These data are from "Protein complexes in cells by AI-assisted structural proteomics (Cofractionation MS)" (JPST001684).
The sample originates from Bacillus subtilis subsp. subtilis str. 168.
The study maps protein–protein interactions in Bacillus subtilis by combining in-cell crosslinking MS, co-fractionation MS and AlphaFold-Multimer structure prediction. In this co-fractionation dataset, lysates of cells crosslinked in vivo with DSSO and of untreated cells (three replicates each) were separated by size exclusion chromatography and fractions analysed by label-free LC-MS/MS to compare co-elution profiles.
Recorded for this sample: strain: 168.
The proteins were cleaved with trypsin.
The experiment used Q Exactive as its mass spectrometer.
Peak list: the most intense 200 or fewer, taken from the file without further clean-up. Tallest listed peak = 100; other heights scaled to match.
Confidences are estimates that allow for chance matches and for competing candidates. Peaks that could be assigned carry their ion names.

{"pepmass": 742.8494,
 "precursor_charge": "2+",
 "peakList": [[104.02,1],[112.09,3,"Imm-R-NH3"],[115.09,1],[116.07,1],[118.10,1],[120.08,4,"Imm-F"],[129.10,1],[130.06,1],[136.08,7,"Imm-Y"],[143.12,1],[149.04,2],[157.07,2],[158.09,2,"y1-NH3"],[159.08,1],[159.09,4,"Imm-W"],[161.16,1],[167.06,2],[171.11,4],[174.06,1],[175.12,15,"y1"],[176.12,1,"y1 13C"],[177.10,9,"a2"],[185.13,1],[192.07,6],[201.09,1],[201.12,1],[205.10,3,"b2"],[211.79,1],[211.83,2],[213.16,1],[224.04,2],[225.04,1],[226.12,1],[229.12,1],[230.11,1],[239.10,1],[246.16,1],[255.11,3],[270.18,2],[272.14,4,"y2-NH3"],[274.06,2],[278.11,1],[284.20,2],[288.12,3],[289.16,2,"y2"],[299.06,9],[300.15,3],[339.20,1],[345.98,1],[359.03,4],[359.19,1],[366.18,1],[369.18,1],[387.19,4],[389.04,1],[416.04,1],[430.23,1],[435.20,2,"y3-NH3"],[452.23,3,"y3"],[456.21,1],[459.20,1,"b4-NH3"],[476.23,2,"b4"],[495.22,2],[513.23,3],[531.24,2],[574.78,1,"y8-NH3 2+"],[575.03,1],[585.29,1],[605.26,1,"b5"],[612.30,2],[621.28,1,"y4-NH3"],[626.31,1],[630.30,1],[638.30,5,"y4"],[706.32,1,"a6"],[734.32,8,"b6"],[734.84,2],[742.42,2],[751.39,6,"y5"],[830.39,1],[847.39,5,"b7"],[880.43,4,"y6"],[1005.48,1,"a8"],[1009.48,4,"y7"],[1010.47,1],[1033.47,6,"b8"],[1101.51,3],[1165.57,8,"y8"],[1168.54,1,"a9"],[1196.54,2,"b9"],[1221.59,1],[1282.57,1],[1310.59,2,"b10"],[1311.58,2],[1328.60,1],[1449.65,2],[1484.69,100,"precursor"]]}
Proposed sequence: GFDREEIWYNR
Probability correct: 0.99
Modifications: none | Calculated monoisotopic mass: 1483.6844 Da | Mass error: -0.1 ppm | Matched intensity: 68% | Cleavages seen: 9 of 10 | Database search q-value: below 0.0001 | Taxon: Bacillus subtilis